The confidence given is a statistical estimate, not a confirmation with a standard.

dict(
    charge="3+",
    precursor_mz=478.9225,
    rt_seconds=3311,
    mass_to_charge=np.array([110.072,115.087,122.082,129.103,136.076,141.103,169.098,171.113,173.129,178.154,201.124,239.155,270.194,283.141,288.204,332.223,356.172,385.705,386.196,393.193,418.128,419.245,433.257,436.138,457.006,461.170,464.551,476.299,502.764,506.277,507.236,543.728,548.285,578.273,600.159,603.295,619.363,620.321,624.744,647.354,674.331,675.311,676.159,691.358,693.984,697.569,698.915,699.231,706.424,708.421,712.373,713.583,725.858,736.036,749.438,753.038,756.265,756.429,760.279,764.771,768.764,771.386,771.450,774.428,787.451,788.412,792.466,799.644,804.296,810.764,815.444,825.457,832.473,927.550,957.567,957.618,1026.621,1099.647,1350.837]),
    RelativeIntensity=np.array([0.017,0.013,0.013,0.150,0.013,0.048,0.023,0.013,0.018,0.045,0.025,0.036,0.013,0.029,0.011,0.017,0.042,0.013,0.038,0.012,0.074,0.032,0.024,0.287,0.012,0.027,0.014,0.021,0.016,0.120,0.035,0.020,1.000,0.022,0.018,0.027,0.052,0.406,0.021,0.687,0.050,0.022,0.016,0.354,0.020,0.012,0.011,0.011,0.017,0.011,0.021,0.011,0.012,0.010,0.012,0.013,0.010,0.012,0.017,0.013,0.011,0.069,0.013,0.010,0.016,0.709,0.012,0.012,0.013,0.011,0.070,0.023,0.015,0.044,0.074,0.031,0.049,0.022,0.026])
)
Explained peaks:
| m/z | ion |
|---|---|
| 136.076 | immonium Y |
| 141.103 | int PA-CO |
| 169.098 | int PA |
| 270.194 | b2 |
| 283.141 | int PAN |
| 288.204 | y2 |
| 385.705 | y7-H2O^2+ |
| 386.196 | y7-NH3^2+ |
| 419.245 | y3 |
| 433.257 | b3 |
| 506.277 | y4 |
| 548.285 | b4 |
| 603.295 | y5-NH3 |
| 619.363 | a5 |
| 620.321 | y5 |
| 647.354 | b5 |
| 674.331 | y6-NH3 |
| 691.358 | y6 |
| 771.386 | y7-NH3 |
| 787.451 | a7 |
| 788.412 | y7 |
| 815.444 | b7 |
Assignment: RLYDVPANSMRL (0.99)
Modifications: none
Explained intensity: 71%
Bonds covered: 9 of 11
Neutral mass: 1433.746 Da
Residues the ladder does not order: R1-L2, R11-L12

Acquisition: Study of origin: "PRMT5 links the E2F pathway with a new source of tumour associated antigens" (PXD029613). Species sampled: Homo sapiens. Experimental condition: strain: HCT116; material: colon cancer cells. Measurement was carried out with no protease digestion. MS used: Orbitrap Fusion Lumos.